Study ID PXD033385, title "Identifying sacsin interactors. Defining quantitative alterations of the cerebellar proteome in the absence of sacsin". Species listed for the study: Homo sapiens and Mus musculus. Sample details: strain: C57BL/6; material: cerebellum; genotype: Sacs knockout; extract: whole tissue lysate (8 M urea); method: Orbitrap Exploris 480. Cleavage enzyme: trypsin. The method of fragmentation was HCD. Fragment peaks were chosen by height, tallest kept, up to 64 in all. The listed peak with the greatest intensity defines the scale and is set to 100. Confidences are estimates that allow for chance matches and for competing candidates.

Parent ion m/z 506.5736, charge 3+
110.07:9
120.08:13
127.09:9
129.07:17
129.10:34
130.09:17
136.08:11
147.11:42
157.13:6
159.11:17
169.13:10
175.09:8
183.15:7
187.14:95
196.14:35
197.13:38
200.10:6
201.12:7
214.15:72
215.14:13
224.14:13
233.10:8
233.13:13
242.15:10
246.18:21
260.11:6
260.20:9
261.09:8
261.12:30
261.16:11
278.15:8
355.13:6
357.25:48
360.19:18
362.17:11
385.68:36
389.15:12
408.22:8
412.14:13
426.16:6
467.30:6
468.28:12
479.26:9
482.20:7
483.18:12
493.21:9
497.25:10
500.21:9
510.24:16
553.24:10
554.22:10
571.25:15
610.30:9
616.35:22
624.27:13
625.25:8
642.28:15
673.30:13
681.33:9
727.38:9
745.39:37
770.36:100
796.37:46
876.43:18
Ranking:
#1 QQDGAAAMEMQPLK [99%]
Chemical formula: C62H104N18O22S2
Theoretical neutral mass: 1516.7014 Da
Precursor mass error: -1.6 ppm
Matched intensity: 33%
Precursor neutral mass: 1516.699 Da
Matched peaks:
ion	m/z
y1-H2O	129.10
y1-NH3	130.09
y1	147.11
int(GAA)	200.10
y2	260.20
b3-NH3	355.13
y3	357.25
int(EMQ)	389.15
b4-NH3	412.14
y4-H2O	467.30
y4-NH3	468.28
b5-H2O	482.20
b5-NH3	483.18
b5	500.21
b6-H2O	553.24
b6-NH3	554.22
b6	571.25
y5	616.35
b7-H2O	624.27
b7-NH3	625.25
b7	642.28
y6-H2O	727.38
y6	745.39
y7	876.43